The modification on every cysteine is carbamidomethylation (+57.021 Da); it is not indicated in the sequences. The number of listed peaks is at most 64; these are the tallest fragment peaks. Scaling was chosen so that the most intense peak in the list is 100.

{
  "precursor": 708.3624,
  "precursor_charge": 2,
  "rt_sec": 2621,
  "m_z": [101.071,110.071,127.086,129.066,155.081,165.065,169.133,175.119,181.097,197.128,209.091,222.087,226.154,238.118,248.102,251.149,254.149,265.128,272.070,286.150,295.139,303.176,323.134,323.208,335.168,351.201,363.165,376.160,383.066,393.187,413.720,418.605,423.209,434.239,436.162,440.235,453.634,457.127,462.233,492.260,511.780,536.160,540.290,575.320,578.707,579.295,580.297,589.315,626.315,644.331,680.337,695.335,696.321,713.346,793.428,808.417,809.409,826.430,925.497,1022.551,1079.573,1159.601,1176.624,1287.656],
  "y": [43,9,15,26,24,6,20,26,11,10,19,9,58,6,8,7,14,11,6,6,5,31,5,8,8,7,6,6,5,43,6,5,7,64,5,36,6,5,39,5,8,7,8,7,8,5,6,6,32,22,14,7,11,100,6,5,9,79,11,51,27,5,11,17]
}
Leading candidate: GAQ[Ammonia-loss]PGPVLSWHQR, probability 90%
Modified residues: ammonia loss on Q3
Precursor error: -0.2 ppm
Intensity explained: 67%
Bond coverage: 11 of 12
Source protein: Receptor-like cytoplasmic kinase 1 (CARK1, Q9LUT0)
Position in protein: 161-173
Peak labels:
a2 101.071
imm H 110.071
internal PG-CO 127.086
b2 129.066
internal PG 155.081
internal PV-CO 169.133
y1 175.119
internal Q[Ammonia-loss]P-CO 181.097
internal PV 197.128
internal Q[Ammonia-loss]P 209.091
b3-H2O 222.087
internal GPV 254.149
y2-NH3 286.150
y2 303.176
internal PGPV 351.201
internal Q[Ammonia-loss]PGP 363.165
b5-H2O 376.160
y6(2+) 413.720
y3-NH3 423.209
y3 440.235
y8(2+) 511.780
y9(2+) 540.290
y10-NH3(2+) 580.297
y4 626.315
y11(2+) 644.331
y5-H2O 695.335
y5-NH3 696.321
y5 713.346
y6-H2O 808.417
y6-NH3 809.409
y6 826.430
y7 925.497
y8 1022.551
y9 1079.573
y10-NH3 1159.601
y10 1176.624
y11 1287.656

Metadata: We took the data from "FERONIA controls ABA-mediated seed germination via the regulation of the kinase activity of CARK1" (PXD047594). The sample comes from Arabidopsis thaliana. Proteolysis was carried out with trypsin. Fragmentation: HCD; instrument: Q Exactive HF.